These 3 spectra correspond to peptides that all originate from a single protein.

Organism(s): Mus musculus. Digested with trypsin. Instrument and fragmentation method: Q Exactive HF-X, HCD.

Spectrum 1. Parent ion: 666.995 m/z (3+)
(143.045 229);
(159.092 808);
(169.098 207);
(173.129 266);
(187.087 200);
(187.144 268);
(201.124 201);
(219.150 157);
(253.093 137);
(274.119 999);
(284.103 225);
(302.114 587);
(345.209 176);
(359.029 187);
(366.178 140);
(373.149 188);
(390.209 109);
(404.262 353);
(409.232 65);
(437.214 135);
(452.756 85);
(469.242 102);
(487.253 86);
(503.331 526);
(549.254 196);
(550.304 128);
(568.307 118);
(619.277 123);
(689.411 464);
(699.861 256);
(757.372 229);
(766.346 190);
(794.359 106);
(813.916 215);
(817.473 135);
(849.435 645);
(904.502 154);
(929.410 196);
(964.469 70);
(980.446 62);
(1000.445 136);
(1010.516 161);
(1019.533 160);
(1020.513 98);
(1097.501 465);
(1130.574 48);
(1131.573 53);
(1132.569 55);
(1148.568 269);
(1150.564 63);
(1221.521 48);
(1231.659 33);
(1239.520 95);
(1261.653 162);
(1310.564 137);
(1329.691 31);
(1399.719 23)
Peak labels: Imm-W (159.092); internal VT-CO (173.129); internal VT (201.124); internal DH (253.093); a2 (274.119); b2-H2O (284.103); b2 (302.114); y5++ (345.209); internal LDH (366.178); b3 (373.149); y3 (404.262); y7++ (409.232); internal ALDH (437.214); y8++ (452.756); y4 (503.331); y5 (689.411); y12++ (699.861); y13++ (757.372); y14++ (813.916); y7 (817.473); y15++ (849.435); y8 (904.502); b8 (980.446); y9 (1019.533); y10 (1148.568); b11-H2O (1221.521); b11 (1239.520); y11 (1261.653); b12 (1310.564)
Peptide: DWALDHLEDSGAWVTRK [confident, 99%]

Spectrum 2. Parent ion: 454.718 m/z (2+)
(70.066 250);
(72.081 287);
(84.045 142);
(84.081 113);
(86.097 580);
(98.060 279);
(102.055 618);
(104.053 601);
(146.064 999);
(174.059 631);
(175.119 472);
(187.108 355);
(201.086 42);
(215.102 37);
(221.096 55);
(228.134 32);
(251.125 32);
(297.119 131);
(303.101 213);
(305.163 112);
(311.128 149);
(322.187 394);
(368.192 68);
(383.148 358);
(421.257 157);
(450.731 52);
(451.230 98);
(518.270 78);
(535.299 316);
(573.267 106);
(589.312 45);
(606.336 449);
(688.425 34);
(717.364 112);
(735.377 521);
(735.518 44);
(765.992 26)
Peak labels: Imm-V (72.081); Imm-E-H2O (84.045); Imm-E (102.055); Imm-M (104.053); a1 (146.064); b1 (174.059); y1 (175.119); internal EA (201.086); b2 (303.101); y2-NH3 (305.163); y2 (322.187); y6++ (368.192); y3 (421.257); y4-NH3 (518.270); y4 (535.299); y5-NH3 (589.312); y5 (606.336); y6-H2O (717.364); y6 (735.377)
Peptide: (ac)-MEANVFR [confident, 99%]

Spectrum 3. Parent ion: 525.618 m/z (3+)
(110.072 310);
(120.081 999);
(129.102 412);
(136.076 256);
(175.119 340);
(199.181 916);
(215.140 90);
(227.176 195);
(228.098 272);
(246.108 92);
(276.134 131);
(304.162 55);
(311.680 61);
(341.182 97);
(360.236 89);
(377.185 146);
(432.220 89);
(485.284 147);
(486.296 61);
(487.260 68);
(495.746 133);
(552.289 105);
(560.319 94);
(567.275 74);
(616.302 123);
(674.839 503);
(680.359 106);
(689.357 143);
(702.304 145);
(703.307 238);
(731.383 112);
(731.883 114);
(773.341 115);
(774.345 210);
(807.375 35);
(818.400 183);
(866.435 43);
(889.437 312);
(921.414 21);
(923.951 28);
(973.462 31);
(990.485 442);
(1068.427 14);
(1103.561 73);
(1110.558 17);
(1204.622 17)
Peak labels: y1 (175.119); a2 (199.181); internal TL (215.140); b2 (227.176); internal GST-H2O (228.098); internal GST (246.108); y2 (304.162); y3 (432.220); y8++ (495.746); y9++ (552.289); y4 (560.319); y12++ (674.839); y5 (689.357); y13++ (731.383); y13++ isotope (731.883); y6 (818.400); y7 (889.437); y8-NH3 (973.462); y8 (990.485); y9 (1103.561); y10 (1204.622)
Peptide: LLGSTLTAEEKQER [confident, 99%]

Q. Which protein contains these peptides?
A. Actin-related protein 5 (Actr5, Q80US4).

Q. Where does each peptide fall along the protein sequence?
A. MEANVFR (1-7), LLGSTLTAEEKQER (284-297), DWALDHLEDSGAWVTRK (540-556).

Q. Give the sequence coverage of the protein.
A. 38 of 605 residues (6%).